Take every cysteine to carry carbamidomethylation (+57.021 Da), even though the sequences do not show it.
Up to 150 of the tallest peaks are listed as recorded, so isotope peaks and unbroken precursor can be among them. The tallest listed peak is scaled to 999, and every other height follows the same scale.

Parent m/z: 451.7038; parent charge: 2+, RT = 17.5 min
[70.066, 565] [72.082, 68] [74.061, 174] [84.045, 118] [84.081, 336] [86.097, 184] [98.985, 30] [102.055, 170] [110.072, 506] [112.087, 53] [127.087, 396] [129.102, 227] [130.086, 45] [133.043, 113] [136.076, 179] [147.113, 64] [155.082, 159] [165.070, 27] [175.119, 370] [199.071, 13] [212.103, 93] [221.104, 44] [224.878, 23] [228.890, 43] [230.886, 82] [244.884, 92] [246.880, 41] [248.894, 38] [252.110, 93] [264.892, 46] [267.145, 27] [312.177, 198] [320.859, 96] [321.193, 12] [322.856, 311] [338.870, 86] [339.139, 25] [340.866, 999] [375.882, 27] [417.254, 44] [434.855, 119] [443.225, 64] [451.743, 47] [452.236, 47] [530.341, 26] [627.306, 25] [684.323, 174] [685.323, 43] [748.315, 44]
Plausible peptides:
1) GPGM(+15.99)TMHR	probable, 90%
2) GPGMTM(+15.99)HR	outside chance, 5%
The fragments leave the site open.
Molecular formula: C35H59N13O11S2
Mass error: +3.5 ppm
Share of listed intensity explained: 41%
Cleavages seen: 4 of 7
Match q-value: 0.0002
Marked peaks, assuming the first:
  175.12 y1
  312.18 y2
  748.32 y6
  155.08 b2
  212.10 b3
  627.31 y5-CH4SO
  684.32 y6-CH4SO
  127.09 a2
  70.07 immonium P
  74.06 immonium T
  110.07 immonium H
  112.09 immonium R-NH3
  685.32 y6-CH4SO M+1

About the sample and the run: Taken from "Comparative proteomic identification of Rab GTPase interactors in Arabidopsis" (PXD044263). Source organism: Arabidopsis thaliana. The enzyme used for digestion was trypsin. What were the spectra measured on? Q Exactive.